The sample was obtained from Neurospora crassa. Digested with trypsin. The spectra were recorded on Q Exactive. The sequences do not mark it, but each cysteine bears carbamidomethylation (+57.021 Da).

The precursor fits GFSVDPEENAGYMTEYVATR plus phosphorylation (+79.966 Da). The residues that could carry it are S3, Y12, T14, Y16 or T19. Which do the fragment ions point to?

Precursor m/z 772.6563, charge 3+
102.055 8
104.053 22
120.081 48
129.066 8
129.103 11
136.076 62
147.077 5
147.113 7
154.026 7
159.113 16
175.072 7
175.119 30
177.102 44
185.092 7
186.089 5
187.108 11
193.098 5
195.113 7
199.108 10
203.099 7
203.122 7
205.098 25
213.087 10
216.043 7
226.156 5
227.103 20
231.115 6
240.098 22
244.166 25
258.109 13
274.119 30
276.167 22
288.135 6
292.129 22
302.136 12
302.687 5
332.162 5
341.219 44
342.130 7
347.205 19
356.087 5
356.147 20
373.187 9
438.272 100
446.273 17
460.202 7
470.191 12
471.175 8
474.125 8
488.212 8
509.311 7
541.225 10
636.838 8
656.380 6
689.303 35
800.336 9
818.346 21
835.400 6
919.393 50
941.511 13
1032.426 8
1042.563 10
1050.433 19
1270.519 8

Position of the modification: Y16. Written out: GFSVDPEENAGYMTEY(ph)VATR. The ion evidence from y5 at 689.303 and y6 at 818.346 matches a modified Y16 and not a modification on T14. Fits Y16, not T19: y2 at 276.167, y3 at 347.205 and y4 at 446.273. The fragment evidence, y5 at 689.303, y6 at 818.346 and y7 at 919.393, agrees with Y16 but not with Y12.

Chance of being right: 0.99
Labelled peaks: 102.06: E immonium, 104.05: M immonium, 120.08: F immonium, 129.07: AG internal, 136.08: Y immonium, 159.11: SV-CO internal, 175.12: y1, 177.10: a2, 185.09: DP-CO internal, 186.09: NA internal, 187.11: SV internal, 199.11: PE-CO internal, 205.10: b2, 213.09: DP internal, 216.04: Y(ph) immonium, 227.10: PE internal, 274.12: b3-H2O, 276.17: y2, 292.13: b3, 302.14: SVD internal, 342.13: DPE internal, 347.21: y3, 356.15: PEE internal, 373.19: b4-H2O, 446.27: y4, 460.20: y7²⁺, 470.19: PEEN internal, 471.18: DPEE internal, 474.13: TEY(ph) internal, 488.21: b5-H2O, 541.23: PEENA internal, 689.30: y5, 800.34: y6-H2O, 818.35: y6, 919.39: y7, 1032.43: y8-H2O, 1050.43: y8, 1270.52: y10